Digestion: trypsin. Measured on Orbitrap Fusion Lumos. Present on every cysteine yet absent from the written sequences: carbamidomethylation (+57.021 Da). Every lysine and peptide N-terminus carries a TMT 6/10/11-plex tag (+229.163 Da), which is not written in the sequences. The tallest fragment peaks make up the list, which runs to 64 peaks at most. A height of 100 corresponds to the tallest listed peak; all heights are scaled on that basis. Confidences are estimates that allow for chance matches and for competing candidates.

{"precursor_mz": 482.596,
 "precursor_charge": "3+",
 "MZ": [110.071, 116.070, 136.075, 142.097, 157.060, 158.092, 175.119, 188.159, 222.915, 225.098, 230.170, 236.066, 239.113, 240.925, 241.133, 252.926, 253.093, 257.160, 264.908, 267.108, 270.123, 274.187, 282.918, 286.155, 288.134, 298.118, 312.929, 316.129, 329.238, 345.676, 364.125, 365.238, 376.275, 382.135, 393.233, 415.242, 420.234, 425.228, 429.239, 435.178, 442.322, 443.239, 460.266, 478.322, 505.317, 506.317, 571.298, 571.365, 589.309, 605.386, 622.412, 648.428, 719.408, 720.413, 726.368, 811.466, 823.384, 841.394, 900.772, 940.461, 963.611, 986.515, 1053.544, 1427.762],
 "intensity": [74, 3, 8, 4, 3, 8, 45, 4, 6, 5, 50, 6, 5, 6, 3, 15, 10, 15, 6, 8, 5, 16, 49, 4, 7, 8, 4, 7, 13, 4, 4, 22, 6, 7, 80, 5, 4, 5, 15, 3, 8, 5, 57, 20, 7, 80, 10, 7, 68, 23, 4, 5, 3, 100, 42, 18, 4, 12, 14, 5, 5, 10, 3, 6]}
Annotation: 175.12 is y1 | 274.19 is y2 | 460.27 is y3 | 589.31 is y4 | 726.37 is y5 | 841.39 is y6 | 940.46 is y7 | 1053.54 is y8 | 393.23 is b1 | 506.32 is b2 | 605.39 is b3 | 720.41 is b4 | 429.24 is b5 2+ | 986.52 is b6 | 158.09 is y1-NH3 | 257.16 is y2-NH3 | 443.24 is y3-NH3 | 571.30 is y4-H2O | 286.16 is y4-H2O 2+ | 823.38 is y6-H2O | 420.23 is b5-H2O 2+ | 365.24 is a1 | 478.32 is a2 | 225.10 is internal-DH-CO | 239.11 is internal-HE-CO | 253.09 is internal-DH | 267.11 is internal-HE | 288.13 is internal-EW-CO | 298.12 is internal-EW-H2O | 316.13 is internal-EW | 364.13 is internal-DHE-H2O | 382.14 is internal-DHE | 110.07 is H immonium | 136.08 is Y immonium | 230.17 is intact tag
Proposed peptide: YLVDHEWVR - high
Mods: only the fixed ones
Molecular formula: C65[13C]4H101N16[15N]O17
Intensity explained: 79%
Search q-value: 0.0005
Measured neutral mass: 1444.766 Da
Order taken from the database: none